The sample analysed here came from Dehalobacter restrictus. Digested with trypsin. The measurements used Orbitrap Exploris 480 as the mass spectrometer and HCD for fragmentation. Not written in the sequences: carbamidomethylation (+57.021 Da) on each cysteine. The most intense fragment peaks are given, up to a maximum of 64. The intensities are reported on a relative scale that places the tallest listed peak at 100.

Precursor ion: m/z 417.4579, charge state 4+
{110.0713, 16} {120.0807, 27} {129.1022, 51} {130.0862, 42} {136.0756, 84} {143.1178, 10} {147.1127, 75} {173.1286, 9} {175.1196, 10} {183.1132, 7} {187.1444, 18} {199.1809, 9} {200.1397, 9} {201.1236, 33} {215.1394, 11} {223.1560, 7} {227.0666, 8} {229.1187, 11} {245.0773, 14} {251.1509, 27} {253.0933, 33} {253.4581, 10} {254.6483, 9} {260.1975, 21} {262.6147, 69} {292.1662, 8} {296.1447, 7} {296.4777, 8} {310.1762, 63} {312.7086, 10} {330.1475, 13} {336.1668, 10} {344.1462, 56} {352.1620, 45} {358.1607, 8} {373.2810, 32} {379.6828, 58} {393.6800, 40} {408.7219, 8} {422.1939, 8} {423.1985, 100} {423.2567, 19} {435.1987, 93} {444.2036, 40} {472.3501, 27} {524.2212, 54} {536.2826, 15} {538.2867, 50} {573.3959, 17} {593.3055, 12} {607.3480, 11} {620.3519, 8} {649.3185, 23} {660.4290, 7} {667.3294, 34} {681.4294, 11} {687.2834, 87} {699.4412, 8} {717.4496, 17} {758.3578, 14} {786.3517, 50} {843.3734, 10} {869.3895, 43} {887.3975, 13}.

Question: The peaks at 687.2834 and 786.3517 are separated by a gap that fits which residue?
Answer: A difference of 99.0683 is observed; it matches valine (V), residue mass 99.0684.

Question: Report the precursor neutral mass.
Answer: The calculation (m/z − 1.00728) × 4 returns 1665.802 Da.

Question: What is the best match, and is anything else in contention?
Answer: HRDDYVTLEDLYK - 0.99

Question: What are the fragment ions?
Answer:
m/z 435.1987: b(7)-H2O^2+
m/z 687.2834: b(5)
m/z 136.0756: Imm-Y
m/z 147.1127: y(1)
m/z 262.6147: b(4)^2+
m/z 310.1762: y(2)
m/z 344.1462: b(5)^2+
m/z 524.2212: b(4)
m/z 129.1022: y(1)-H2O
m/z 786.3517: b(6)
m/z 538.2867: y(4)
m/z 869.3895: b(7)-H2O
m/z 130.0862: y(1)-NH3
m/z 393.6800: b(6)^2+
m/z 444.2036: b(7)^2+
m/z 667.3294: y(5)
m/z 201.1236: int(VT)
m/z 649.3185: y(5)-H2O
m/z 423.2567: y(3)
m/z 187.1444: int(TL-CO)
m/z 110.0713: Imm-H
m/z 758.3578: a(6)
m/z 245.0773: int(ED)
m/z 887.3975: b(7)
m/z 215.1394: int(TL)
m/z 229.1187: int(DL)
m/z 173.1286: int(VT-CO)
m/z 358.1607: int(LED)
m/z 292.1662: y(2)-H2O
m/z 227.0666: int(ED-H2O)
m/z 183.1132: int(VT-H2O)
Probably co-isolated: DHVAIGSTVLLK (3+), giving b(2) 253.0933, y(2) 260.1975, b(3) 352.1620, y(3) 373.2810, b(4) 423.1985, y(4) 472.3501, b(5) 536.2826, y(5) 573.3959, b(6) 593.3055, y(6) 660.4290, y(7) 717.4496